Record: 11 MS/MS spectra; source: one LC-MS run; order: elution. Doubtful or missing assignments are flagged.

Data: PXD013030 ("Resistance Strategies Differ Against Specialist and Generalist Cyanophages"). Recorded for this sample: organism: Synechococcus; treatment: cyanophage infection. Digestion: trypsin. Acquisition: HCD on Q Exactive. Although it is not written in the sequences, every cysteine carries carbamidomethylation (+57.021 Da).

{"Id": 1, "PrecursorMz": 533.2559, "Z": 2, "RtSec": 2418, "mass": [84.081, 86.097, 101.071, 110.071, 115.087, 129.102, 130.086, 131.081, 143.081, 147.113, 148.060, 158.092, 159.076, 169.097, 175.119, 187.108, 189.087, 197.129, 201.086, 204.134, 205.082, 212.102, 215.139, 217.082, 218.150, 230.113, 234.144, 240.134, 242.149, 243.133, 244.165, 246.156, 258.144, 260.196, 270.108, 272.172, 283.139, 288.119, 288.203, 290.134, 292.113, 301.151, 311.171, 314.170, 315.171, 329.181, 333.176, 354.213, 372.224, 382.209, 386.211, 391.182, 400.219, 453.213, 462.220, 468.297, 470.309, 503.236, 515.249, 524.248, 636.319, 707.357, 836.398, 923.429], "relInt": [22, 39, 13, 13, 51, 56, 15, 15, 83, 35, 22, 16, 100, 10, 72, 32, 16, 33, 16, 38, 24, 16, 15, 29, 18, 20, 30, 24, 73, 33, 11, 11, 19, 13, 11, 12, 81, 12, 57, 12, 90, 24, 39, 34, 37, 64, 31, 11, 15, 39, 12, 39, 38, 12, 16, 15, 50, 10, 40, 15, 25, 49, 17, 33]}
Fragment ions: none
Peptide: unknown
Observed mass: 1064.497 Da

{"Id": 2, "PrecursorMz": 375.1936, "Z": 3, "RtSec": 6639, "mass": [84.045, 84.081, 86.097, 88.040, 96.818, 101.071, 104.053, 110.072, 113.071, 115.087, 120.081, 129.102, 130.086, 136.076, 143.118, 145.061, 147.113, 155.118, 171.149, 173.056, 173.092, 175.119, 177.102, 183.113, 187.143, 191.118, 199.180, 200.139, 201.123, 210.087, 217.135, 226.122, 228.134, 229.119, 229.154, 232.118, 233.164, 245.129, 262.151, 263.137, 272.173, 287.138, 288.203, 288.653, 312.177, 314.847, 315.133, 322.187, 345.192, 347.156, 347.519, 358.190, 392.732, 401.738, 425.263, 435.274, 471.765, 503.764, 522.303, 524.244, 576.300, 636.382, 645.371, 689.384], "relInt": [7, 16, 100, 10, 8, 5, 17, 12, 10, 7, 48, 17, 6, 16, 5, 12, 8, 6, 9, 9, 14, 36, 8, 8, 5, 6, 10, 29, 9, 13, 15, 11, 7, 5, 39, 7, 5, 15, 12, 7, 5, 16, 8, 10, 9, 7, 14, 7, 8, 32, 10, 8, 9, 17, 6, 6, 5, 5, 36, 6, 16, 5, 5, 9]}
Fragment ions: none
Peptide: unassigned
Observed mass: 1122.559 Da

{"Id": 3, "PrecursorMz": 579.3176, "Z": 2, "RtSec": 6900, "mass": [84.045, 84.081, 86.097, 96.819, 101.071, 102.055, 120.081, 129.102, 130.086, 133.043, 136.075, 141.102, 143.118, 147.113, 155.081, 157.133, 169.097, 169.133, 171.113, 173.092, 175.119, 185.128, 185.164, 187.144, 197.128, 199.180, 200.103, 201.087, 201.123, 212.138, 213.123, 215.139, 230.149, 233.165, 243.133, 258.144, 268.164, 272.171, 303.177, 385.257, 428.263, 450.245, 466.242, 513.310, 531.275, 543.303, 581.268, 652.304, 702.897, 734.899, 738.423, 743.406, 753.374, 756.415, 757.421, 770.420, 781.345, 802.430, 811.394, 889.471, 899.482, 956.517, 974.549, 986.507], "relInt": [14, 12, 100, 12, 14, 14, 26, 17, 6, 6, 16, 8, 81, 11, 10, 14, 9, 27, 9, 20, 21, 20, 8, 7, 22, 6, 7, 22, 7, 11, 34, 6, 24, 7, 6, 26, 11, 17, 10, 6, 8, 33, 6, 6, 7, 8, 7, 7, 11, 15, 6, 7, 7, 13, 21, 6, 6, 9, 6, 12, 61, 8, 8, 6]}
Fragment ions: none
Peptide: no peptide assigned
Observed mass: 1156.621 Da

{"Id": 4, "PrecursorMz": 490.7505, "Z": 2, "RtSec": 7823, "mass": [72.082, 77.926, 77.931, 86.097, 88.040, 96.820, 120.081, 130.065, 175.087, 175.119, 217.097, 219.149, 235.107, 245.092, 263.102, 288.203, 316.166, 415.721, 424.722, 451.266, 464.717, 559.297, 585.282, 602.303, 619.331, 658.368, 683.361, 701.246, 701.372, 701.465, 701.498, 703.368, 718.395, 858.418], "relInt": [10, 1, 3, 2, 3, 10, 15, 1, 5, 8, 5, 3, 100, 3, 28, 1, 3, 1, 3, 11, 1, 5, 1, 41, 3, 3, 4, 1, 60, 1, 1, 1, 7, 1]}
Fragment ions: none
Peptide: unassigned
Observed mass: 979.486 Da

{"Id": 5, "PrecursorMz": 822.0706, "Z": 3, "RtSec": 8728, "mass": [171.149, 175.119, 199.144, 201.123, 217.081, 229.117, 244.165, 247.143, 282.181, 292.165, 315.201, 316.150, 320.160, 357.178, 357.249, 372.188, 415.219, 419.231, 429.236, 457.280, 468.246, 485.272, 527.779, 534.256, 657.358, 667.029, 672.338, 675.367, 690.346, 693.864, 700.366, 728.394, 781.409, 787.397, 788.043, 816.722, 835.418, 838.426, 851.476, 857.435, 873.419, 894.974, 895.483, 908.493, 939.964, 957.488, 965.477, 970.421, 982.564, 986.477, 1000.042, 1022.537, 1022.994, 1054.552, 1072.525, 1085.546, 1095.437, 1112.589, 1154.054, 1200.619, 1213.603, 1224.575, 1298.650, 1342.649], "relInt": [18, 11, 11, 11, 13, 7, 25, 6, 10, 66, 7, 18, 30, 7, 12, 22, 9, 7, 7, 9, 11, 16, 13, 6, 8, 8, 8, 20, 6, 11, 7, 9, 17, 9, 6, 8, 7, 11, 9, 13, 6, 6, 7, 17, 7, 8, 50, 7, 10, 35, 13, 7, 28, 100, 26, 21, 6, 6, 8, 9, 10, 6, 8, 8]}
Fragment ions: none
Peptide: unknown
Observed mass: 2463.190 Da

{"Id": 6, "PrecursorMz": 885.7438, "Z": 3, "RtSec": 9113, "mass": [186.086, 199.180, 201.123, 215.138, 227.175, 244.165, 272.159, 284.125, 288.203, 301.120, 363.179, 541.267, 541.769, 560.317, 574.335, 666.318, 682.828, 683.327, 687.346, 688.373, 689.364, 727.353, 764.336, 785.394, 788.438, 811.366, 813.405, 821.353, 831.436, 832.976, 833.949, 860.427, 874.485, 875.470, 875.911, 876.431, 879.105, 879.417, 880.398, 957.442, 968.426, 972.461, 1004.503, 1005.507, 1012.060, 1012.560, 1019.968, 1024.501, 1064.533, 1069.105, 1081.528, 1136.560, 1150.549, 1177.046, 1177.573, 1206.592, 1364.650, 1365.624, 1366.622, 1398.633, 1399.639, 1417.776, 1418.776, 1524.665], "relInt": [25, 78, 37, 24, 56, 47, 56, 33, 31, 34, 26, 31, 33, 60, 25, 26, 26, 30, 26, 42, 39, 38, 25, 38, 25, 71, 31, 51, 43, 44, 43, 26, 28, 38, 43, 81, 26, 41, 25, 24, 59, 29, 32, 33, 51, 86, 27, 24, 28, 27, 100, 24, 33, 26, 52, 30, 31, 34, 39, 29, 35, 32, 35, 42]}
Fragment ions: none
Peptide: no reliable match
Observed mass: 2654.210 Da

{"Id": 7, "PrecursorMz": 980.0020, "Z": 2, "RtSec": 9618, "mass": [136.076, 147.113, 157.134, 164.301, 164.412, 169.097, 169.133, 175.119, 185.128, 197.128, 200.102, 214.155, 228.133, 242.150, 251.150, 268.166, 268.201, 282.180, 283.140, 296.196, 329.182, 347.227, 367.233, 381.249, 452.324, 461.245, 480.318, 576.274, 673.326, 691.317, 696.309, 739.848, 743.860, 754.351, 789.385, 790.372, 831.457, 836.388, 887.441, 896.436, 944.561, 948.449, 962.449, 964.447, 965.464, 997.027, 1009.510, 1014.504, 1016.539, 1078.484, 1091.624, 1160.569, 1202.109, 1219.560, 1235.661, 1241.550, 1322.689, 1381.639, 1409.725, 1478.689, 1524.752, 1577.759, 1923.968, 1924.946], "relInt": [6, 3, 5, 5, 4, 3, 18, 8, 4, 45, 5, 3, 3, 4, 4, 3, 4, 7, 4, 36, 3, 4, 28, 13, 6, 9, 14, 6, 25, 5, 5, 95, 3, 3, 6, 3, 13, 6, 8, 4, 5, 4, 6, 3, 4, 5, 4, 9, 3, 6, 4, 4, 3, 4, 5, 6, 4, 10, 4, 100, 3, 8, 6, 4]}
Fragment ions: none
Peptide: not identified
Observed mass: 1957.989 Da

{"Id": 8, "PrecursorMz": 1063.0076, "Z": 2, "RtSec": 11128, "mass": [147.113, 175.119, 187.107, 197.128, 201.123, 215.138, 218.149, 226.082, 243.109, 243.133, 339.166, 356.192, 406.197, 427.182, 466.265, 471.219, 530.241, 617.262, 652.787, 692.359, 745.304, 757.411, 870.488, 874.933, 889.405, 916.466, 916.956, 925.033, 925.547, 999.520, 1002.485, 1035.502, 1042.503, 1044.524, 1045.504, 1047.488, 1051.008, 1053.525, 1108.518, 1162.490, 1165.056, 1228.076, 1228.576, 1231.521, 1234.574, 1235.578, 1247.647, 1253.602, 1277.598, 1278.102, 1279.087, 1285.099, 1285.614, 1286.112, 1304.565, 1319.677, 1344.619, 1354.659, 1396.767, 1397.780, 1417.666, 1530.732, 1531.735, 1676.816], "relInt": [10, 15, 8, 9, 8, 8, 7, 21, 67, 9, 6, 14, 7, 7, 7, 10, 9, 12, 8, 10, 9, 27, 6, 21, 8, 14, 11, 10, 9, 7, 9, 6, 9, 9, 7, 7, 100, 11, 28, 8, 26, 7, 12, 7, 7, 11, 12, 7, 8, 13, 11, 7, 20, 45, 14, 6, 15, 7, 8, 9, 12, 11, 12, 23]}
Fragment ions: none
Peptide: unassigned
Observed mass: 2124.001 Da

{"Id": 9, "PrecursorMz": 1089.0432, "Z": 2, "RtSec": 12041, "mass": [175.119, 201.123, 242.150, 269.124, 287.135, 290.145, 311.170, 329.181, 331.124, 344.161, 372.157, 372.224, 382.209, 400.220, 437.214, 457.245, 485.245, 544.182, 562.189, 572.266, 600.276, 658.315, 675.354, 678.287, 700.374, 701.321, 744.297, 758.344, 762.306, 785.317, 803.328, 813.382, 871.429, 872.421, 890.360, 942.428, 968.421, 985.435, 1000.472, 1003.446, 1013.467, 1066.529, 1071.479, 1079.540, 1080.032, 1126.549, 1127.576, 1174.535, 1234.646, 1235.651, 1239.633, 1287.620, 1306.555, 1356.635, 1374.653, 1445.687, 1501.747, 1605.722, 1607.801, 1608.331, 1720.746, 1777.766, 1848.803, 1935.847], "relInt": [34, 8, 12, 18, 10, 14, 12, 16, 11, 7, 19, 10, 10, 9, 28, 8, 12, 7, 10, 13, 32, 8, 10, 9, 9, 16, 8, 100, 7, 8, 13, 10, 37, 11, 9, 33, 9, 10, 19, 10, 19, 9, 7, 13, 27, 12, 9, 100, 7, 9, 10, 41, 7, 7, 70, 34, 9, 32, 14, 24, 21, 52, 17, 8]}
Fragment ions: none
Peptide: no reliable match
Observed mass: 2176.072 Da
A peptide near this m/z would explain some peaks: AGISAGDCASLSSEIGTYFDR (2+), giving y1 175.119, b3 242.150, y2 290.145, b4 329.181, b5 400.220, y3 437.214, b7 572.266, y4 600.276, y5 701.321, y6 758.344, y7 871.429, y8 1000.472, b11 1003.446, y10 1174.535, y11 1287.620, b14 1306.555, y12 1374.653, y13 1445.687, y14 1605.722, y15 1720.746, y16 1777.766, y17 1848.803, y18 1935.847

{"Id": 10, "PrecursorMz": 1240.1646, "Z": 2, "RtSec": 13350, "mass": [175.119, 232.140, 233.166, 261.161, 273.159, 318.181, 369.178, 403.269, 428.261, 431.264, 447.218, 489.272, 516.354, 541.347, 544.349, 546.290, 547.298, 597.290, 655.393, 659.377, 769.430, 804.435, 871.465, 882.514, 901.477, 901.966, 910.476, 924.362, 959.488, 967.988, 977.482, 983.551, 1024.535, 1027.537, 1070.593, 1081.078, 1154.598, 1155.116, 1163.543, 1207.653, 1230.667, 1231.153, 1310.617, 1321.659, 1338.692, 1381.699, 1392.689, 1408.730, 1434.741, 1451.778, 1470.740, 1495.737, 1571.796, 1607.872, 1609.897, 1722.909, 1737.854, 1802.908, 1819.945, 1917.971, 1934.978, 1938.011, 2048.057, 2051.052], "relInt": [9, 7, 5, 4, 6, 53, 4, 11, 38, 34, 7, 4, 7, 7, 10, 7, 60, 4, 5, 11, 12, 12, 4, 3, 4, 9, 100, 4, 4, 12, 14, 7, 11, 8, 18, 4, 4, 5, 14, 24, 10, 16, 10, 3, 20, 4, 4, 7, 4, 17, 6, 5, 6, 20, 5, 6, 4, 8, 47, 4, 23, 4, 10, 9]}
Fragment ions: none
Peptide: unidentified
Observed mass: 2478.315 Da
A peptide near this m/z would explain some peaks: GLFIIDPDGVIMHSTINNLPVGR (2+), giving y1 175.119, y2 232.140, b3 318.181, y4 428.261, b4 431.264, y5 541.347, b5 544.349, y6 655.393, b6 659.377, y7 769.430, y8 882.514, y10 1070.593, y11 1207.653, y12 1338.692, b13 1408.730, y13 1451.778, y15 1607.872, y17 1819.945, y18 1934.978, y19 2048.057, b19 2051.052

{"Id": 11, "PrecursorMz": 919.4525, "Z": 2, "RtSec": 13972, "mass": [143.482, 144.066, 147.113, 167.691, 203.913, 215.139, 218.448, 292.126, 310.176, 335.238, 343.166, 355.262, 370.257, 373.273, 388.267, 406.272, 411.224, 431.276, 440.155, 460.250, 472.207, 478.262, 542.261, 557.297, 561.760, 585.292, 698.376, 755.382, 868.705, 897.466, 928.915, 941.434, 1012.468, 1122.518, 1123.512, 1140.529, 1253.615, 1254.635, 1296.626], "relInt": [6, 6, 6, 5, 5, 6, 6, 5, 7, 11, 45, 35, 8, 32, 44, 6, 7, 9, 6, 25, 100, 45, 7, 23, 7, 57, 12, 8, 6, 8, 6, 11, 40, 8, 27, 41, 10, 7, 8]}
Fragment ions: none
Peptide: no reliable match
Observed mass: 1836.890 Da